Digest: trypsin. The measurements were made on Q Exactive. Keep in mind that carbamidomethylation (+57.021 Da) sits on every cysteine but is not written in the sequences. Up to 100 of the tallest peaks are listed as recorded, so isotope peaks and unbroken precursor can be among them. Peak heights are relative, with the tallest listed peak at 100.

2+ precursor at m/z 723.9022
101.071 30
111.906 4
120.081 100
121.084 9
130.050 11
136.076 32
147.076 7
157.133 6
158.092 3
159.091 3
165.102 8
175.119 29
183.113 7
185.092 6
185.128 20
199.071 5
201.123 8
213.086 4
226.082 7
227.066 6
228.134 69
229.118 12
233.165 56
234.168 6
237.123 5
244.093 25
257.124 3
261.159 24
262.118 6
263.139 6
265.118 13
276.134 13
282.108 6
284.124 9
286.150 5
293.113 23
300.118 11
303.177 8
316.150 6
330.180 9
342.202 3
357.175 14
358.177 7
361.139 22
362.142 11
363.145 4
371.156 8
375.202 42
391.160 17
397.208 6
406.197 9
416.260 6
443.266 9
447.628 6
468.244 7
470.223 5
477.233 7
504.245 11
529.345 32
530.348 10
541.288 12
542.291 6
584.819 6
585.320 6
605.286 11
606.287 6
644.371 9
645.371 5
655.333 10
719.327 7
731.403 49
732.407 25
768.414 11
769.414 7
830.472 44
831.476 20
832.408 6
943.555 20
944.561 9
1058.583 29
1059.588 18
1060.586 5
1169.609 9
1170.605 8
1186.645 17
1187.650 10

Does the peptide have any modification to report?
No, none to report.

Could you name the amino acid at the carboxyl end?
Arginine, R.

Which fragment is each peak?
101.071	immonium Q
120.081	immonium F
121.084	immonium F isotope
158.092	y1-NH3+
175.119	y1+
201.123	internal DL-CO
229.118	internal DL
233.165	a2+
234.168	a2+ isotope
244.093	internal QD
261.159	b2+
276.134	internal FQ
286.150	y2-NH3+
303.177	y2+
316.150	internal SDL
342.202	internal DLL
357.175	internal QDL
358.177	internal QDL isotope
391.160	internal FQD
416.260	y3+
504.245	b4+
529.345	y4+
530.348	y4+ isotope
584.819	y10-H2O++
585.320	y10-H2O++ isotope
644.371	y5+
645.371	y5+ isotope
731.403	y6+
732.407	y6+ isotope
830.472	y7+
831.476	y7+ isotope
943.555	y8+
944.561	y8+ isotope
1058.583	y9+
1059.588	y9+ isotope
1060.586	y9+ 2nd isotope
1169.609	y10-NH3+
1170.605	y10-NH3+ isotope
1186.645	y10+
1187.650	y10+ isotope

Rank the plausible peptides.
LFQDLVSDLLQR, probability 0.99

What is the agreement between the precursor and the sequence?
We calculate m/z 723.9012, so the error is +1.4 ppm.

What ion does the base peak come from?
The signal at m/z 120.081 is annotated immonium F: the immonium ion of phenylalanine.